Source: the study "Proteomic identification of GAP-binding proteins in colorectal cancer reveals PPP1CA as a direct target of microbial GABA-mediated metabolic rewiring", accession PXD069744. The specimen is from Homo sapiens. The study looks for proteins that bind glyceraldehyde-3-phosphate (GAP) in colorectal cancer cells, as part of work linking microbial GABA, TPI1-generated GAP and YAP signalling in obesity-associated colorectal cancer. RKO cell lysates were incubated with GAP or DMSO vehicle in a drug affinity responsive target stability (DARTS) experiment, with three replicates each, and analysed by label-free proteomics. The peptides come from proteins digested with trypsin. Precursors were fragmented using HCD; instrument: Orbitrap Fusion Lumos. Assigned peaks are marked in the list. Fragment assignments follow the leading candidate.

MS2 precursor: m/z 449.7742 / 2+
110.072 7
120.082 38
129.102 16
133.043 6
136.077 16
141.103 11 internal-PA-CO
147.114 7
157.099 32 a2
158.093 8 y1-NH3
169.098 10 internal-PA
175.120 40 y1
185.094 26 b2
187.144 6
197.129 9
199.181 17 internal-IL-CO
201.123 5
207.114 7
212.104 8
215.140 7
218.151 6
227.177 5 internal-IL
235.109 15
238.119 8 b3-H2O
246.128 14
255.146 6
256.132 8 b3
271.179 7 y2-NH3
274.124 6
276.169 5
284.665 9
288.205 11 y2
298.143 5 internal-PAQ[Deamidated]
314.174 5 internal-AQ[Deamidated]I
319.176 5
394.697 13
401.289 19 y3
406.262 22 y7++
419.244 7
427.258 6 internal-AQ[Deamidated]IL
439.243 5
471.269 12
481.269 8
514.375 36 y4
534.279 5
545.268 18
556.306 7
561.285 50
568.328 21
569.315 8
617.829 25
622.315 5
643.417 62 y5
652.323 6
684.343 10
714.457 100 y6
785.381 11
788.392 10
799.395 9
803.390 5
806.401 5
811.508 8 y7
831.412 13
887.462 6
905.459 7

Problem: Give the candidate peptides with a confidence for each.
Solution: SPAQ[Deamidated]ILLR
Reliability: 0.98

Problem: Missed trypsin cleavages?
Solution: Zero missed sites.

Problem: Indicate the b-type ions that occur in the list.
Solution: b2 and b3.

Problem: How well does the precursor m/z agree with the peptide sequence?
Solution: Calculated m/z: 449.7715; error: +6.1 ppm.